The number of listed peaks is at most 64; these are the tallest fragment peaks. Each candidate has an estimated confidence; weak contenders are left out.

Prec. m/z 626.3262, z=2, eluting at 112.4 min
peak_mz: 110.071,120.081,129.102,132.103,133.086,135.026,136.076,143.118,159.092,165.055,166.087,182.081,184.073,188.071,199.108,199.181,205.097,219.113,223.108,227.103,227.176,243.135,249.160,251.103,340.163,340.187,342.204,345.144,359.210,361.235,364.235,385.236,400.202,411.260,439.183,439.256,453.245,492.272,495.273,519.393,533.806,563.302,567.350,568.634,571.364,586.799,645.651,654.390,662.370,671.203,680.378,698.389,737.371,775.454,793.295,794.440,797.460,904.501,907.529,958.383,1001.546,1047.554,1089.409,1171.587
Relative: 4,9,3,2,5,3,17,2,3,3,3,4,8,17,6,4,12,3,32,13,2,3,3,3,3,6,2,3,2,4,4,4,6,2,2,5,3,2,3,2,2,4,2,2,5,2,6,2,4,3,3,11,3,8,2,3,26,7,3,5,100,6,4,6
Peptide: SYPELVKMVW - 0.99
Modified residues: none; Formula: C60H90N12O15S; Theoretical neutral mass: 1250.6369 Da; Matched intensity: 57%; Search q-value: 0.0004; Protein: Uncharacterized protein C5orf34 (C5orf34, Q96MH7); Position in protein: 327-336; Species: Homo sapiens; Neutral mass: 1250.638 Da
Identified fragments:
imm Y: 136.076
imm W: 159.092
internal PE-CO: 199.108
y1: 205.097
a2: 223.108
internal PE: 227.103
internal EL: 243.135
b2: 251.103
internal PEL: 340.187
internal ELV: 342.204
internal VKM: 359.210
internal PELV: 439.256
y8-H2O++: 492.272
y4: 563.302
internal PELVK: 567.350
y5: 662.370
internal PELVKM: 698.389
y6: 775.454
y7: 904.501
y8: 1001.546
b9: 1047.554

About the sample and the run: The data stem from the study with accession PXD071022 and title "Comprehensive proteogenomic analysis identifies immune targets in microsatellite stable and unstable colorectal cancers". Species: Homo sapiens. Sample conditions: material: primary tumor tissue (large intestine); clinical group: colorectal adenocarcinoma; extract: HLA class I peptides (W6/32 immunoprecipitation). Undigested sample; no protease applied. Spectrometer: Orbitrap Ascend.